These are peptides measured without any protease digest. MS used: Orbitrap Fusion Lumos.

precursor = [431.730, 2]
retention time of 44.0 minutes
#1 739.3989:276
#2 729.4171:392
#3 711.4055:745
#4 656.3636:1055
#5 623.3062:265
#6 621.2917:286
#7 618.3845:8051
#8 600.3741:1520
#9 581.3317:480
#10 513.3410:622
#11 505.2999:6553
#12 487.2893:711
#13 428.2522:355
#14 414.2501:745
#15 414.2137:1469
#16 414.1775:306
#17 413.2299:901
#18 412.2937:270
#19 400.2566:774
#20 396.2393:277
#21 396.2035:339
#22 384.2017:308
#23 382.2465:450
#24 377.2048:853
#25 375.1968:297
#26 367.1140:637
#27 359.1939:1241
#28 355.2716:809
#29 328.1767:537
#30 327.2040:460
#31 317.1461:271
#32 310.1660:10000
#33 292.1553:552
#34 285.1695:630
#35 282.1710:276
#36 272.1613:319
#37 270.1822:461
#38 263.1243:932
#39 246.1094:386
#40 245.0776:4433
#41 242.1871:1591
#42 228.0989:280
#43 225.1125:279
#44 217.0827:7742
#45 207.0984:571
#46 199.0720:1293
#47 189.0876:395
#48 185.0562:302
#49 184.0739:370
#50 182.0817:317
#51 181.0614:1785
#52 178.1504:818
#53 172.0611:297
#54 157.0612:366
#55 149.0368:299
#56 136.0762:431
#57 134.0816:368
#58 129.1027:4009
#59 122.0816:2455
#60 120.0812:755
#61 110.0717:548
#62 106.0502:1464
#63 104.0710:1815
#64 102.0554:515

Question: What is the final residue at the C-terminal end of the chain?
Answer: Serine, S.

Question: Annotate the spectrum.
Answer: 106.0502 [y1 +S], 207.0984 [y2 +T], 377.2048 [y4 +IG], 505.2999 [y5 +K], 618.3845 [y6 +I], 245.0776 [b2 +DE], 656.3636 [b6], 189.0876 [y2-H2O], 246.1094 [y3-H2O], 359.1939 [y4-H2O], 487.2893 [y5-H2O], 600.3741 [y6-H2O], 729.4171 [y7-H2O], 581.3317 [b5-H2O], 739.3989 [b7-H2O], 217.0827 [a2], 242.1871 [int(IK)], 272.1613 [int(IGT)], 355.2716 [int(IKI)], 400.2566 [int(KIGT)], 412.2937 [int(IKIG)], 102.0554 [immonium E]

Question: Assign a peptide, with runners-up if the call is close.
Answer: DEIKIGTS
Confidence: very strong, 99%
Also possible: none in contention

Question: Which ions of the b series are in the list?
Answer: b2 and b6.

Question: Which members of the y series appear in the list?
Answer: y1, y2, y4, y5 and y6.